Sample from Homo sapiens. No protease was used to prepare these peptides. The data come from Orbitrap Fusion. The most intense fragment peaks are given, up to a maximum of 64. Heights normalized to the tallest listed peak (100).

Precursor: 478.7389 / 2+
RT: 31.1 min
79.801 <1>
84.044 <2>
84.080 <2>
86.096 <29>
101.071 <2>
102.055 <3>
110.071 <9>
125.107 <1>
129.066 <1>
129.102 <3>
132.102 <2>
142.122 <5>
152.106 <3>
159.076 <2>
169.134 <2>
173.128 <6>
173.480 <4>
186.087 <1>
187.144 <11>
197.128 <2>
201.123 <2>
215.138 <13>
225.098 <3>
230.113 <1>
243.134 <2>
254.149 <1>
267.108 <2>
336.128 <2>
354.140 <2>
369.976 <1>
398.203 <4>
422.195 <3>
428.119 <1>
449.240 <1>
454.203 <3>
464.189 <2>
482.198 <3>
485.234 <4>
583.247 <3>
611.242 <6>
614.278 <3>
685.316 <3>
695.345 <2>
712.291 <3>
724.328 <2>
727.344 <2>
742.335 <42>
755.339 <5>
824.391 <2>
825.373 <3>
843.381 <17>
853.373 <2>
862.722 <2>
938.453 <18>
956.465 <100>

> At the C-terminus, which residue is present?
Leucine or isoleucine, i.e. L/I.

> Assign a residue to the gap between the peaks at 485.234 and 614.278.
The observed gap, 129.044, agrees with the residue mass of glutamate (E), 129.043.

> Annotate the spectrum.
imm. E-H2O = 84.04 | imm. L/I = 86.10 | GA-CO internal = 101.07 | imm. E = 102.06 | imm. H = 110.07 | GA internal = 129.07 | y1 = 132.10 | TG internal = 159.08 | a2 = 187.14 | b2-H2O = 197.13 | b2 = 215.14 | SH internal = 225.10 | TGA internal = 230.11 | y2-H2O = 243.13 | b3-H2O = 254.15 | HE internal = 267.11 | ESH-H2O internal = 336.13 | ESH internal = 354.14 | y3 = 398.20 | y8++ = 422.20 | y4 = 485.23 | y5 = 614.28 | y6 = 685.32 | y7-H2O = 724.33 | y7 = 742.34 | b8 = 825.37 | y8 = 843.38 | precursor = 956.47

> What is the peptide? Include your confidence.
LTGAESHEL
Estimated confidence: 99%

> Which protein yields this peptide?
Lon protease homolog, mitochondrial (LONP1, P36776), residues 338 to 346.

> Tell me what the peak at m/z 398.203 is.
The peak at m/z 398.203 belongs to y3, i.e. the last 3 residues (HEL), charge 1+.

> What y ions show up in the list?
y1, y3, y4, y5, y6, y7 and y8.